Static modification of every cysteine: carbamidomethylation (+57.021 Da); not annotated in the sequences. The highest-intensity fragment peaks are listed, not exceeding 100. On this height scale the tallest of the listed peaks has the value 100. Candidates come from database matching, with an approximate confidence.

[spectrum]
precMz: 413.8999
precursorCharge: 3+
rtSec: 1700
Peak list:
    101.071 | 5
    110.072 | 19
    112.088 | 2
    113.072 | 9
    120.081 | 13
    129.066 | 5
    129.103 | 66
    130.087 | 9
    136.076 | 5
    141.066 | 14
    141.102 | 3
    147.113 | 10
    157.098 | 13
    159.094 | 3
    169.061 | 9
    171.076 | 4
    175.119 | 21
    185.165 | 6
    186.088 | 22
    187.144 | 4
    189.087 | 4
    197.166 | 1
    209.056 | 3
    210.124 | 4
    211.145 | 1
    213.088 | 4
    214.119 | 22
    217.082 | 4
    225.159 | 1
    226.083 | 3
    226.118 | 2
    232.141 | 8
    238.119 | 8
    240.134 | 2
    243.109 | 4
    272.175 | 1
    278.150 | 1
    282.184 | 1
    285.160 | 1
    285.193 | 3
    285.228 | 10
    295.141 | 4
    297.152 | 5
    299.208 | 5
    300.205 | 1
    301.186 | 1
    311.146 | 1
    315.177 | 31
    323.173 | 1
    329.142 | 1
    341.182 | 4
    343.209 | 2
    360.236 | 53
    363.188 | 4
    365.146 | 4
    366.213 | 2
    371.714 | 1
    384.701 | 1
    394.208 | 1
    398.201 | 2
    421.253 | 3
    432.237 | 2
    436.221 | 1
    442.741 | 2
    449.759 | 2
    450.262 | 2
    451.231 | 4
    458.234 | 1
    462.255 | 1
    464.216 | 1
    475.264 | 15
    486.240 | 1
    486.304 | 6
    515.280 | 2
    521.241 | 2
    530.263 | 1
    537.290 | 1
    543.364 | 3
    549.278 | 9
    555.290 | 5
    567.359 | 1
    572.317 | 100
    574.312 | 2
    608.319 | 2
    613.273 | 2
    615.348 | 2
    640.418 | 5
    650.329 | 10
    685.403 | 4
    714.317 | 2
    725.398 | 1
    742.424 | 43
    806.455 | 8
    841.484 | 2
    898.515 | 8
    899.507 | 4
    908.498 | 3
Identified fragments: int(AG-CO) = 101.071; R-NH3 immonium = 112.088; int(AG) = 129.066; int(GV-CO) = 129.103; int(GV) = 157.098; b2-NH3 = 169.061; y1 = 175.119; b2 = 186.088; int(LP) = 211.145; int(PD) = 213.088; int(GVG) = 214.119; b3-NH3 = 226.083; y2 = 232.141; b3 = 243.109; y5-NH3^2+ = 278.150; int(PDK) = 341.182; y6^2+ = 343.209; y3 = 360.236; y7^2+ = 371.714; int(PDKG) = 398.201; y8^2+ = 421.253; y9^2+ = 449.759; y4-NH3 = 458.234; y4 = 475.264; b7 = 555.290; y5 = 572.317; y6 = 685.403; y7-NH3 = 725.398; y7 = 742.424; y8 = 841.484; y9 = 898.515
Putative peptide: NAGVGVGLPDKGR
Reliability: very strong, 99%
Modified residues: none
Formula: C52H90N18O17
Monoisotopic mass: 1238.6731 Da
Intensity explained: 60%
Bond coverage: 11 of 12
From protein: Selenium-dependent molybdenum hydroxylase 1 (xdh, A0A0B7GUE1)
Protein positions: 585-597
Observed mass: 1238.678 Da
Residues whose order the peaks leave open: N1-A2

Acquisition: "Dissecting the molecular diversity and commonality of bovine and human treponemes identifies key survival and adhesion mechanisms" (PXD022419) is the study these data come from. The sample: material: cell pellet. Protease: trypsin. Mass spectrometer used: Q Exactive.